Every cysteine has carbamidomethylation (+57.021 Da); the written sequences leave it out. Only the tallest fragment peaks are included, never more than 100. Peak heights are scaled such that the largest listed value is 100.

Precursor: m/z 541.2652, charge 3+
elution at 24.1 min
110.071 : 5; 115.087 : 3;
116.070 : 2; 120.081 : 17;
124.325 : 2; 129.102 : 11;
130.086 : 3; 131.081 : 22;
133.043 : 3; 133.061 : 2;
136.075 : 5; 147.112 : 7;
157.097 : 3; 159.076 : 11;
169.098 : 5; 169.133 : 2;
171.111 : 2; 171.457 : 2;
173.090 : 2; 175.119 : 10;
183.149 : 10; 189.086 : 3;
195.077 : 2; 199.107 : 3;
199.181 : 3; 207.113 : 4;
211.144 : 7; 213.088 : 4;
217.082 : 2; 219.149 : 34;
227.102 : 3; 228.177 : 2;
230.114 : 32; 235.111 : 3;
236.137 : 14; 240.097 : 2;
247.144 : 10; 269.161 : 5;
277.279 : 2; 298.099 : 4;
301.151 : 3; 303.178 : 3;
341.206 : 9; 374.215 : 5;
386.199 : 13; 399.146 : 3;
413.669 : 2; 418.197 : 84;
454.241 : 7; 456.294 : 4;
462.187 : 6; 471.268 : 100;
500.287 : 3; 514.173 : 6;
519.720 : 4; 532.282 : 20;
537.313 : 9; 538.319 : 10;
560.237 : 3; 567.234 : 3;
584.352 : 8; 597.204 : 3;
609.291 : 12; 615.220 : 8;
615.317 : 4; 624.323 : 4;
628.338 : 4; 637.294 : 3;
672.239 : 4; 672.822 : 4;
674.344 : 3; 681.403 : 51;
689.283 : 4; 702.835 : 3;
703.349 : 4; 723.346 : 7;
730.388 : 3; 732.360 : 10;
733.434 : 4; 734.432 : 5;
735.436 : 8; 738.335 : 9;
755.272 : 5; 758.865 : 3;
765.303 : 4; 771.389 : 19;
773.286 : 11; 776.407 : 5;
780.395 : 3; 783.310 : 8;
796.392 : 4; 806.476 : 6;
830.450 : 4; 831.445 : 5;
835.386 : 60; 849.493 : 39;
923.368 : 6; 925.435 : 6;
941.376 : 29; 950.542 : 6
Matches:
  SATDCHTPAPLPAQR (99%)
Modifications: only the fixed ones | Theoretical neutral mass: 1620.7678 Da | Mass error: +3.7 ppm | Matched intensity: 46% | Measured neutral mass: 1620.774 Da
Ion assignments: 175.119 is y(1), 303.178 is y(2), 374.215 is y(3), 471.268 is y(4), 236.137 is y(4)++, 584.352 is y(5), 681.403 is y(6), 341.206 is y(6)++, 849.493 is y(8), 950.542 is y(9), 624.323 is y(11)++, 732.360 is y(13)++, 159.076 is b(2), 672.239 is b(6), 773.286 is b(7), 941.376 is b(9), 519.720 is b(10)++, 454.241 is y(4)-NH3, 615.317 is y(11)-H2O++, 672.822 is y(12)-H2O++, 723.346 is y(13)-H2O++, 758.865 is y(14)-H2O++, 755.272 is b(7)-H2O, 923.368 is b(9)-H2O, 462.187 is b(9)-H2O++, 131.081 is a(2), 169.098 is int(PA), 171.111 is int(TP-CO), 173.090 is int(AT), 183.149 is int(PL-CO), 189.086 is int(TD-CO), 199.107 is int(TP), 211.144 is int(PL), 217.082 is int(TD), 298.099 is int(CH), 399.146 is int(CHT), 514.173 is int(TDCH), 110.071 is Imm-H, 133.043 is Imm-C(cam)

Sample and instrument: Organism of origin: Toxoplasma gondii ME49. Proteins were subjected to digestion with trypsin. The mass spectrometer was Orbitrap Eclipse.